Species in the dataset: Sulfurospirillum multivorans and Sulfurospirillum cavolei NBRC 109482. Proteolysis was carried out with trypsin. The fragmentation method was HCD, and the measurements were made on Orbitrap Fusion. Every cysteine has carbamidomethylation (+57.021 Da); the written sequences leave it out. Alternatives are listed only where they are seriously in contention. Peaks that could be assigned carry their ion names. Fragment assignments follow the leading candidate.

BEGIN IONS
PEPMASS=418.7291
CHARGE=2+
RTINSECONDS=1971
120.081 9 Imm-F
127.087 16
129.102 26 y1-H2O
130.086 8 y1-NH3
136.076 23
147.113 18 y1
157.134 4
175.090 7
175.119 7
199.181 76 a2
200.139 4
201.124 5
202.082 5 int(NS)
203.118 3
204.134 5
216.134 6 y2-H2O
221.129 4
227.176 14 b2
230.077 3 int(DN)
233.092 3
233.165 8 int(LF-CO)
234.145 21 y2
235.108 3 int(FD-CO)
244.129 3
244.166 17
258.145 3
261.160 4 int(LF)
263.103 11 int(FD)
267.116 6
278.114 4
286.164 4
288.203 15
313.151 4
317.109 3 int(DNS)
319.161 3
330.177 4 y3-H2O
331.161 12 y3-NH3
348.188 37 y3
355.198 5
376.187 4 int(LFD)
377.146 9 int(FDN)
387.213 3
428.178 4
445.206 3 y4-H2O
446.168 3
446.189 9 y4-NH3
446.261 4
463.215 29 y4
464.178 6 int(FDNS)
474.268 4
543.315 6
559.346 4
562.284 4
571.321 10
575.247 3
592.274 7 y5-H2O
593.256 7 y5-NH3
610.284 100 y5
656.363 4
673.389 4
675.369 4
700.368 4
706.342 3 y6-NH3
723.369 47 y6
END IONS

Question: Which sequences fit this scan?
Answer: ILFDNSK (near certain, 99%)

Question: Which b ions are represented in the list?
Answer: b2.

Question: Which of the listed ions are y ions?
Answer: y1, y2, y3, y4, y5 and y6.